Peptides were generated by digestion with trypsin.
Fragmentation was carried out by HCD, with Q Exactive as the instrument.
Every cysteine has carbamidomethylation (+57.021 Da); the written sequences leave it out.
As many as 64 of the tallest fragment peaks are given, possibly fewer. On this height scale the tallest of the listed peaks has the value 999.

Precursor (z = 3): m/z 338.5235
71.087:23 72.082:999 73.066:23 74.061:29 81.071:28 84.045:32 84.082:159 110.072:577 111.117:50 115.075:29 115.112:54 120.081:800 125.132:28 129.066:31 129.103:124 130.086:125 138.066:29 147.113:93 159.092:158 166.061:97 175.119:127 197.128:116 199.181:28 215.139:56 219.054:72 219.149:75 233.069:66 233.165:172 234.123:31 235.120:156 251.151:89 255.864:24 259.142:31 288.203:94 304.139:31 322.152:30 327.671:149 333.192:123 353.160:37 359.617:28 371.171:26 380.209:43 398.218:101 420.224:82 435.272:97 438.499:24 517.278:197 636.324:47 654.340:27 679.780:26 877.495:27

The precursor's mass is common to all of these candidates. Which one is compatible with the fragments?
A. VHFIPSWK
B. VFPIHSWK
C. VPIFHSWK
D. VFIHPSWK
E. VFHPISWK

VFIHPSWK, candidate D.

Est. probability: 99%
Peaks accounted for:
- 72.082: imm(V)
- 74.061: y1²⁺
- 84.082: imm(K-NH3)
- 110.072: imm(H)
- 120.081: imm(F)
- 129.103: y1-H2O
- 130.086: y1-NH3
- 147.113: y1
- 159.092: imm(W)
- 219.149: a2
- 235.120: HP internal
- 251.151: IH internal
- 259.142: y4²⁺
- 304.139: HPS-H2O internal
- 322.152: HPS internal
- 327.671: y5²⁺
- 333.192: y2
- 353.160: PSW-H2O internal
- 371.171: PSW internal
- 398.218: FIH internal
- 420.224: y3
- 517.278: y4
- 636.324: y5-H2O
- 654.340: y5